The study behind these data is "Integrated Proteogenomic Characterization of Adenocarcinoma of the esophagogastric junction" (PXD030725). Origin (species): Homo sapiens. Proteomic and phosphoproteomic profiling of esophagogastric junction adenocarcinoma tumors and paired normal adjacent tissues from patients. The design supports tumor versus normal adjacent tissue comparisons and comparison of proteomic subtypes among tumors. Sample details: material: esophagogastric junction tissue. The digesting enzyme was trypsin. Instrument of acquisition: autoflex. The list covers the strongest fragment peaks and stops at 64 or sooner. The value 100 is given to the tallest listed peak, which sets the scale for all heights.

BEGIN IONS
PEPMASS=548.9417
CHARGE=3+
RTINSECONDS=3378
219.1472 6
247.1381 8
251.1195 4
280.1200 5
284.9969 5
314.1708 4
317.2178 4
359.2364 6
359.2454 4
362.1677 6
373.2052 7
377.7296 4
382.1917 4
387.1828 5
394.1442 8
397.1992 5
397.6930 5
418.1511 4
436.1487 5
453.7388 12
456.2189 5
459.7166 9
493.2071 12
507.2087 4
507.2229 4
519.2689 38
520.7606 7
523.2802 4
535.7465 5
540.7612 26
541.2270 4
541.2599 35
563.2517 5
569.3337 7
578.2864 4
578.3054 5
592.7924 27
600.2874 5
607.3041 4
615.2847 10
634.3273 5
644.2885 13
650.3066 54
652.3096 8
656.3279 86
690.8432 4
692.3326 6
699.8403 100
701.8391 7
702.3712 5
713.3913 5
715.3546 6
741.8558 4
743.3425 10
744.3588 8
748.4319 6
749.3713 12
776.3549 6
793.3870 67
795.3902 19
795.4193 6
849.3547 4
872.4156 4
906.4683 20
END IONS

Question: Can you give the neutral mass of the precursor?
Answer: The calculation (m/z − 1.00728) × 3 returns 1643.803 Da.

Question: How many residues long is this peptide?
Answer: 13 residues.

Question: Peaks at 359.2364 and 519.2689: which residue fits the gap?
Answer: The step is 160.0325; cysteine (C) with carbamidomethylation has residue mass 160.0306 and matches it.

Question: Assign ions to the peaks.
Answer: 359.2364: y3 +IAR, 519.2689: y4 +C(cam), 656.3279: y5 +H, 793.3870: y6 +H, 397.1992: y6^2, 906.4683: y7 +L, 453.7388: y7^2, 592.7924: y9^2 +FM, 650.3066: y10^2 +D, 699.8403: y11^2 +V, 749.3713: y12^2 +V, 776.3549: y6-NH3, 219.1472: a2, 314.1708: int VVD, 362.1677: int VDF, 382.1917: int MLH, 394.1442: int DFM, 493.2071: int VDFM, 507.2229: int DFML

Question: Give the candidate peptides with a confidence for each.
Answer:
  FVVDFMLHHC(cam)IAR (99%)

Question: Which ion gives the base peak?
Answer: The peak at m/z 699.8403 comes from y11^2, that is, the last 11 residues (VDFMLHHCIAR), charge 2+.